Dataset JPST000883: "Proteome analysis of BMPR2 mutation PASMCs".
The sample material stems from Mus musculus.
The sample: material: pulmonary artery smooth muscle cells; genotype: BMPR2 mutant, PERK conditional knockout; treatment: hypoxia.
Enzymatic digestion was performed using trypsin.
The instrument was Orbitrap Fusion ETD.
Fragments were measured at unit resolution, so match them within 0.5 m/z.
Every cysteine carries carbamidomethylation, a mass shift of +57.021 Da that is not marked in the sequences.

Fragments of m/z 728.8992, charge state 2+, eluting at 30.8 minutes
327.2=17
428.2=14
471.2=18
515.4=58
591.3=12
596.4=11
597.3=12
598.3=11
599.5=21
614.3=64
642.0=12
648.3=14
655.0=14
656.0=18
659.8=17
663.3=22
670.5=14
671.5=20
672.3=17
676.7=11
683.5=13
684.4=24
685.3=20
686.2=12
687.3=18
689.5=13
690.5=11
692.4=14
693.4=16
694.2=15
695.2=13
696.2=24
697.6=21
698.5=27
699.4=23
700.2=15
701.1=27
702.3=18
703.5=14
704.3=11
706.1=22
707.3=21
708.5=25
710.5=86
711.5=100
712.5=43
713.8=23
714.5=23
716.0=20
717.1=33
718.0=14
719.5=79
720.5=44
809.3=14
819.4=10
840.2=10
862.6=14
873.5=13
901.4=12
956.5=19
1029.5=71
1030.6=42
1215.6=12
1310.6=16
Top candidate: LQADPQRFPSGIK - very high, 99%
Molecular formula: C65H105N19O19 | Mass error: +0.3 ppm | Matched intensity: 24% | Bonds covered: 5 of 12 | Protein: Alpha-galactosidase A (Gla, P51569) | Residues: 106-118 | Observed mass: 1455.784 Da
Matched peaks:
648.3  y6+
1029.5  y9+
515.4  y9++
1215.6  y11+
428.2  b4+
809.3  b7+
956.5  b8+
1310.6  b12+
599.5  b11++ or y11-H2O++
719.5  prec-H2O++
1030.6  y9+ iso1